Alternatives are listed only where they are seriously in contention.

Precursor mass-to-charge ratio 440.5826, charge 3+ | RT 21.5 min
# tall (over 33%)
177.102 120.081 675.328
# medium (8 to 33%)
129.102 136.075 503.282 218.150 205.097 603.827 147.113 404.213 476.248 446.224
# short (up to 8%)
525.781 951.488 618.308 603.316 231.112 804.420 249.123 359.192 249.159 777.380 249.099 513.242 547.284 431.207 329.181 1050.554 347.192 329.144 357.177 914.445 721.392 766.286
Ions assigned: y4 at 547.284, y6 at 804.420, y7 at 951.488, y7^2 at 476.248, y8 at 1050.554, y8^2 at 525.781, y10^2 at 603.827, F immonium at 120.081
Proposed peptides:
- LGVVFEKEKDR (prob. 0.99)
PTMs: none | Chemical formula: C59H98N16O18 | Backbone bonds with an ion: 5 of 10 | Stretches of unproven order: G2-V3, E6-K7, E8-R11

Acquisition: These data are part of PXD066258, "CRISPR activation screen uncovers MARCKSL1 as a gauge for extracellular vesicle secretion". Sample origin: Homo sapiens. Proteins were digested with trypsin. Fragmentation mode: HCD.